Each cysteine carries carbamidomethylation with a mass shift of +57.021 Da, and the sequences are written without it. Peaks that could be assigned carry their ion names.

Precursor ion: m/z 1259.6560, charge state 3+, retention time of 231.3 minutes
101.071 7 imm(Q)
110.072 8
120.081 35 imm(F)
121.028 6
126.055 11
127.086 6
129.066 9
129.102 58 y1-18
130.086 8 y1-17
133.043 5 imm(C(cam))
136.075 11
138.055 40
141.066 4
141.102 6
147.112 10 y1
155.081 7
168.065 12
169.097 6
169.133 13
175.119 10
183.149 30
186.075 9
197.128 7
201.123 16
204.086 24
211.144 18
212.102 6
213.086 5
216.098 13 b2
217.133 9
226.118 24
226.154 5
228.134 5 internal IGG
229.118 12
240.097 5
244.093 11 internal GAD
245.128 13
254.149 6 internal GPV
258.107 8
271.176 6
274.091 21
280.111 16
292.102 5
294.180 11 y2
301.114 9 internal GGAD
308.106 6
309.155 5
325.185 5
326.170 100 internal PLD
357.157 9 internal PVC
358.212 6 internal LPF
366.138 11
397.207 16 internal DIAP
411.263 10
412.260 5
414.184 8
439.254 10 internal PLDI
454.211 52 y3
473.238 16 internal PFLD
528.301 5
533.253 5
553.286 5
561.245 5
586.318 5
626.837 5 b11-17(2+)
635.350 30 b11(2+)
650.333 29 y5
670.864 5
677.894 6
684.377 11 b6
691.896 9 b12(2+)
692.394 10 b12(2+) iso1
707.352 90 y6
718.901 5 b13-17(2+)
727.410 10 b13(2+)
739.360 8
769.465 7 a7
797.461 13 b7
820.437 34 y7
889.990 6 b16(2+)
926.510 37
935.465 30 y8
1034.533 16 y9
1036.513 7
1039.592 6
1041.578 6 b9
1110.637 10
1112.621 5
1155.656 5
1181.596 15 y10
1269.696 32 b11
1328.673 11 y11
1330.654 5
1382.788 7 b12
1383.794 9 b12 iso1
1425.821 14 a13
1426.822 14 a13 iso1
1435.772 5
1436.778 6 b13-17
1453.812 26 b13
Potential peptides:
* TNKPSRLPFLDIAPLDIGGADQEFFVDIGPVCFK	99%
Mods: only the fixed ones
Monoisotopic mass: 3775.9284 Da
Explained intensity: 60%
Cleavages seen: 18 of 33
Observed mass: 3775.946 Da

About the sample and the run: The sample originates from Homo sapiens. The sample: material: primary fibroblasts; treatment: untreated control; extract: cytoplasmic fraction; method: LC-MS/MS data-dependent, Q Exactive, label-free. Digestion protease: trypsin. Fragmentation mode: HCD.